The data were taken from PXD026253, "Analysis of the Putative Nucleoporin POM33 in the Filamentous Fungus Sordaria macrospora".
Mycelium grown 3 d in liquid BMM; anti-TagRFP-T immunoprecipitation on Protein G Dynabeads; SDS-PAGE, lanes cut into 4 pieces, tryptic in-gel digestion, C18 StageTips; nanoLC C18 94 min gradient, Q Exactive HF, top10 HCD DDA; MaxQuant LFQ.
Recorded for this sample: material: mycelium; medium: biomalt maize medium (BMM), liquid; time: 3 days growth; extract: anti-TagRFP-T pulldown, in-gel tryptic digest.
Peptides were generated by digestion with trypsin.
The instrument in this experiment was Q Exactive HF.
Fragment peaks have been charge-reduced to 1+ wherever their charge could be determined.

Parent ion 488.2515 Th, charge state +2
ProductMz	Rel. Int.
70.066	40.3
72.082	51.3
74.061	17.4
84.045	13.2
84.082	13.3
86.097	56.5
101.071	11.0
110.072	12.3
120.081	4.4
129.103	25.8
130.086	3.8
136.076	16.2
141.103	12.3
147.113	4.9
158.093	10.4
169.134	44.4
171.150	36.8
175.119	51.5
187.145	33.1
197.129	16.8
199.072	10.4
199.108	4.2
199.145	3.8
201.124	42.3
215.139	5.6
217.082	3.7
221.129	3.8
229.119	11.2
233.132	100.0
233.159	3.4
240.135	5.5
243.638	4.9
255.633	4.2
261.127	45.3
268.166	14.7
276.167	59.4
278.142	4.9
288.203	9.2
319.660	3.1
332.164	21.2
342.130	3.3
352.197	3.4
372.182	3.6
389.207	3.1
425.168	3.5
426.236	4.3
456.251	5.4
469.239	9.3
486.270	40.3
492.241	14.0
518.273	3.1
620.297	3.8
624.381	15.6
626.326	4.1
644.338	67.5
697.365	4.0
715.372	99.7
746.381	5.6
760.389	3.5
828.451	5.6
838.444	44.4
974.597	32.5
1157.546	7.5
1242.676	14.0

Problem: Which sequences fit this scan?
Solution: M[Oxidation]LAGTPVDR
Est. probability: 0.99

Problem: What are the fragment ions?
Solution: 70.066 imm P, 72.082 imm V, 74.061 imm T, 86.097 imm L/I, 158.093 y1-NH3+, 175.119 y1+, 197.129 b2-CH4SO+, 199.108 internal-TP, 233.132 a2+, 243.638 y4++, 261.127 b2+, 268.166 b3-CH4SO+, 332.164 b3+, 426.236 b5-CH4SO+, 456.251 parent-CH4SO++, 469.239 y4-NH3+, 486.270 y4+, 626.326 y6-H2O+, 644.338 y6+, 697.365 y7-H2O+, 715.372 y7+, 828.451 y8+

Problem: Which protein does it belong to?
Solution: Tricalbin (SMACR_02980, A0A8S8ZX74), residues 420 to 428.

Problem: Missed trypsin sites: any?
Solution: Missed cleavages: none.

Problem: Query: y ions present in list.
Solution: y1, y4, y6, y7 and y8.